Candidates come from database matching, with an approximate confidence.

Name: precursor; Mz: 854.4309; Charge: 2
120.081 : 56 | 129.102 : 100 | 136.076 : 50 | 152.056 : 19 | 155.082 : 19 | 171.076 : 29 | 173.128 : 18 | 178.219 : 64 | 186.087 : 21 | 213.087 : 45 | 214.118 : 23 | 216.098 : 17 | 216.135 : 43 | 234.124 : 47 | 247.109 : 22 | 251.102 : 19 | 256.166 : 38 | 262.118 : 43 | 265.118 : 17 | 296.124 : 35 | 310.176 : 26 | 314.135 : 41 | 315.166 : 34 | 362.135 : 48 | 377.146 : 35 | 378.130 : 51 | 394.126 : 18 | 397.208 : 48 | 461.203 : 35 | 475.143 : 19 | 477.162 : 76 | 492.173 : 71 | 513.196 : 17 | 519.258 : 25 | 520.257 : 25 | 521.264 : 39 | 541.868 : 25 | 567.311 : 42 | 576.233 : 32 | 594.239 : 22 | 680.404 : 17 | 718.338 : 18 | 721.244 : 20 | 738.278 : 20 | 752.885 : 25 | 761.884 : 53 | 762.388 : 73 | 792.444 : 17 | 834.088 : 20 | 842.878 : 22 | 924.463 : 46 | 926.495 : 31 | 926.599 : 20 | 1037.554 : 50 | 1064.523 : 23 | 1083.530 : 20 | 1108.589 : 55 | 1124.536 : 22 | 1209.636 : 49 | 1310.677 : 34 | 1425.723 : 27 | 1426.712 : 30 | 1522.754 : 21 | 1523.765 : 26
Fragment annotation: 136.076 Imm-Y, 186.087 b3+, 296.124 PDT-H2O internal, 310.176 y2+, 314.135 PDT internal, 397.208 y3+, 567.311 y5+, 680.404 y6+, 752.885 y14-H2O++, 761.884 y14++, 762.388 y14++ iso1, 924.463 y8+, 1037.554 y9+, 1108.589 y10+, 1209.636 y11+, 1310.677 y12+, 1425.723 y13+, 1522.754 y14+, 1523.765 y14+ iso1
Possible sequences:
1) GGAPDTTALDELGLSKY	90%
Precursor mass error: +6.4 ppm
Explained intensity: 34%
Cleavages seen: 11 of 16
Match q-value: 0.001
Protein match: Carbamoyl-phosphate synthase [ammonia], mitochondrial (CPS1, P31327)
Residues: 104-120
Precursor neutral mass: 1706.847 Da

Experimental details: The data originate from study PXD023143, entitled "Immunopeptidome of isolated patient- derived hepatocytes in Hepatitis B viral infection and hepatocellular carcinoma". Taxon: Homo sapiens. Conditions of this sample: extract: HLA-I bound peptides (immunoprecipitation). The analysis was done without digesting the sample with a protease. Mass spectrometer: Orbitrap Fusion Lumos. Fragmentation method: HCD.